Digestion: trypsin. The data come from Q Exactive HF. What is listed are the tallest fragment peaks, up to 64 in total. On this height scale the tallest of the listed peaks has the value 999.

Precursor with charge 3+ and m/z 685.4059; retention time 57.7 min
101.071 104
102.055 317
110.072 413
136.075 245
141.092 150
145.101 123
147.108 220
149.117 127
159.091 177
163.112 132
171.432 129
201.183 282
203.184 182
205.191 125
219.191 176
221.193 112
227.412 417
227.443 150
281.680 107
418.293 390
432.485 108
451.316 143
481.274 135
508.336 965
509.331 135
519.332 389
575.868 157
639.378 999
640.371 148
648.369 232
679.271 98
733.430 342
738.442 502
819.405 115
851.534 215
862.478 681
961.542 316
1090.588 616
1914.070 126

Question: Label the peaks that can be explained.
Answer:
102.055 → imm E
418.293 → b1
451.316 → y1
639.378 → y2
733.430 → b4
738.442 → y3
851.534 → y4
862.478 → b5
961.542 → b6
1090.588 → b7

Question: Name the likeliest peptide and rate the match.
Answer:
  [iTRAQ8plex]-ITVDEVELLVM[Carbamidomethyl]K[iTRAQ8plex] - strong, 90%

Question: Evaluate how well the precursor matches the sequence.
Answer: A theoretical m/z of 685.4058 puts the error at +0.2 ppm.

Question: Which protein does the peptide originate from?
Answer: 26S proteasome non-ATPase regulatory subunit 13 (PSMD13, A0A452DT26), residues 302 to 313.